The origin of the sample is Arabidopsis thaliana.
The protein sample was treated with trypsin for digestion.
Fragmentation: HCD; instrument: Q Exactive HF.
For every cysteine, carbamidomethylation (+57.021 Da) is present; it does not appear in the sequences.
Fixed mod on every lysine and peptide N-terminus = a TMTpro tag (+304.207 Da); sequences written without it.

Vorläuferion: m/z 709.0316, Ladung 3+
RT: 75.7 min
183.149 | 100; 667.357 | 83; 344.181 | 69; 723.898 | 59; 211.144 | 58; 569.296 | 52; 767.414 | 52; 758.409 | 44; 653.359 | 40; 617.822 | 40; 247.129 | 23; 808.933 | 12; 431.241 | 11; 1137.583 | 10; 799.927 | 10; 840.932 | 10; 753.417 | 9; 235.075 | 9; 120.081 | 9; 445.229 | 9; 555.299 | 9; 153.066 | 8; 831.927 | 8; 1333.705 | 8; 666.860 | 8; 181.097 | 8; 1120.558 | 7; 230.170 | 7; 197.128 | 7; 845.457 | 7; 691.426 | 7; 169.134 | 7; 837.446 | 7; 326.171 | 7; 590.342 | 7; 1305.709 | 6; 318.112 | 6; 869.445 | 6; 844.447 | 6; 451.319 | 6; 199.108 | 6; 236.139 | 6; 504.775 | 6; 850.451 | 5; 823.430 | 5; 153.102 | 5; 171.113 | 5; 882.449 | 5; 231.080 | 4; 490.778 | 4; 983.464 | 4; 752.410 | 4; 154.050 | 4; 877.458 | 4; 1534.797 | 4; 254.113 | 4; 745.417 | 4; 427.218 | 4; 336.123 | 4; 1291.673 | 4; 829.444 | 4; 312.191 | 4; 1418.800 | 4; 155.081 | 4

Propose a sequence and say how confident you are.
GIDRDFEPVLSM[+15.9949]TPLN[+0.9840], 0.98

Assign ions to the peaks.
120.081: imm(F), 169.134: int(PV-CO), 171.113: int(TP-CO), 181.097: int(TP-H2O), 183.149: int(PL-CO), 197.128: int(PV), 199.108: int(TP), 211.144: int(PL), 235.075: int(SM[+15.9949]), 247.129: y2, 312.191: int(TPL), 318.112: int(SM[+15.9949]T-H2O), 326.171: y3-H2O, 336.123: int(SM[+15.9949]T), 344.181: y3, 427.218: y4-H2O, 431.241: b5++, 445.229: y4, 504.775: b6++, 569.296: b7++, 590.342: b3, 617.822: b8++, 667.357: b9++, 723.898: b10++, 758.409: b11-H2O++, 767.414: b11++, 831.927: b12-H2O++, 840.932: b12++, 844.447: b5-NH3, 882.449: b13-H2O++, 1120.558: b7-NH3, 1137.583: b7, 1305.709: a9, 1333.705: b9

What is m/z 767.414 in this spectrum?
m/z 767.414: b11++, the first 11 residues (GIDRDFEPVLS), charge 2+.